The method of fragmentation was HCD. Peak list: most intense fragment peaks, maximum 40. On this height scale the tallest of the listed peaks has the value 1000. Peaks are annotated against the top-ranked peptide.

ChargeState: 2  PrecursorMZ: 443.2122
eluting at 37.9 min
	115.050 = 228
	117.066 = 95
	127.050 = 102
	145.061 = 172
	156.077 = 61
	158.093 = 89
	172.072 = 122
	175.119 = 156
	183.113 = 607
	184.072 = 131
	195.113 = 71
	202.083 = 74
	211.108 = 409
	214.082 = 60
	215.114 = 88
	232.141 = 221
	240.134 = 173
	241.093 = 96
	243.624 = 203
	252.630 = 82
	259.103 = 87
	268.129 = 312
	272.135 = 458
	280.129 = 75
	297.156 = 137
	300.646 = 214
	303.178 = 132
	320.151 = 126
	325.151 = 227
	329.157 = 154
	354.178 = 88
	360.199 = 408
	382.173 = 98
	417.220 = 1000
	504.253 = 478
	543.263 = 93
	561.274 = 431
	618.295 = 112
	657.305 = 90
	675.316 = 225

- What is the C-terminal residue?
  R, arginine.

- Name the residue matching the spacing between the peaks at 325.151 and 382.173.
  The residue mass of glycine (G) is 57.021, which matches the gap of 57.022.

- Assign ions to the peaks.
  175.119 → y1
232.141 → y2
303.178 → y3
360.199 → y4
417.220 → y5
504.253 → y6
252.630 → y6^2+
561.274 → y7
618.295 → y8
675.316 → y9
211.108 → b2
268.129 → b3
325.151 → b4
382.173 → b5
158.093 → y1-17
215.114 → y2-17
243.624 → y6-18^2+
543.263 → y7-18
272.135 → y7-18^2+
300.646 → y8-18^2+
657.305 → y9-18
329.157 → y9-18^2+
183.113 → a2
240.134 → a3
297.156 → a4
354.178 → a5
115.050 → internal GG
117.066 → internal GS-28
127.050 → internal GS-18
145.061 → internal GS
172.072 → internal GGG
184.072 → internal GGS-18
202.083 → internal GGS
259.103 → internal GGGS

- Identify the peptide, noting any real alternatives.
  [-17.0265]-QVGGGSGGAGR - firm

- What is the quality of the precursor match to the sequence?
  The error is -0.2 ppm, given a calculated m/z of 443.2123.

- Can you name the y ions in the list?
  y1, y2, y3, y4, y5, y6, y7, y8 and y9.

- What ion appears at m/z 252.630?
  The peak at m/z 252.630 comes from y6^2+, that is, the last 6 residues (SGGAGR), charge 2+.